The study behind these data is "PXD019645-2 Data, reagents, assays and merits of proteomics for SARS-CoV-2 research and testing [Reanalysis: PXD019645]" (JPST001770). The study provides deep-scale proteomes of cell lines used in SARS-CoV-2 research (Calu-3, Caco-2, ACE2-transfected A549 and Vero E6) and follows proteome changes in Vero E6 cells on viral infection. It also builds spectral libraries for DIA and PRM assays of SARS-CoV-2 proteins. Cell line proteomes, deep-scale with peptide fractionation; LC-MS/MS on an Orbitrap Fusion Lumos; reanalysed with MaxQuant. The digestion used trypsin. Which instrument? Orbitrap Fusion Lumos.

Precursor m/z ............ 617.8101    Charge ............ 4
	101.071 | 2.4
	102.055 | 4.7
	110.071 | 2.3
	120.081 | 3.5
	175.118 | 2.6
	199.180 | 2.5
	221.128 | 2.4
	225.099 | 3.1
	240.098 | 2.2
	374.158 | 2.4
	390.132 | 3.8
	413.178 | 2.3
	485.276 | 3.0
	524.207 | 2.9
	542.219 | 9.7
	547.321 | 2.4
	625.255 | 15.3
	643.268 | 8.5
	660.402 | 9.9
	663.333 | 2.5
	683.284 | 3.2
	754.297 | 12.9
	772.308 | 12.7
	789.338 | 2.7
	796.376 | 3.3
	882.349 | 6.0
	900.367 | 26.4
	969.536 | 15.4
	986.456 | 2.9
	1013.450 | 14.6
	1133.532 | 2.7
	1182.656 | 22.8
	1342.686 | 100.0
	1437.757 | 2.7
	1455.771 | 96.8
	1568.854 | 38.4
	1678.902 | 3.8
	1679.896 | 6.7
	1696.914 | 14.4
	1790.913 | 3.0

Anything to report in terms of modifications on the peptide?
Yes, the peptide carries carbamidomethylation on C11.

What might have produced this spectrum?
HSTSETEQLLC[Carbamidomethyl]GRPPDLTALSR (confident)

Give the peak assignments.
101.071 immonium Q | 102.055 immonium E | 110.071 immonium H | 175.118 y1 | 225.099 b2 | 374.158 internal C[Carbamidomethyl]GR | 413.178 b4 | 524.207 b5-H2O | 542.219 b5 | 547.321 y5 | 625.255 b6-H2O | 643.268 b6 | 660.402 y6 | 663.333 y12-NH3^2+ | 754.297 b7-H2O | 772.308 b7 | 882.349 b8-H2O | 900.367 b8 | 969.536 y9 | 1013.450 b9 | 1182.656 y11 | 1342.686 y12 | 1437.757 y13-H2O | 1455.771 y13 | 1568.854 y14 | 1678.902 y15-H2O | 1679.896 y15-NH3 | 1696.914 y15

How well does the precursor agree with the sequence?
Theoretical m/z = 617.8104, thus error = -0.5 ppm.

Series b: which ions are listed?
b2, b4, b5, b6, b7, b8 and b9.

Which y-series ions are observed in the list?
y1, y5, y6, y9, y11, y12, y13, y14 and y15.

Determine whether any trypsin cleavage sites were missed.
No site was missed.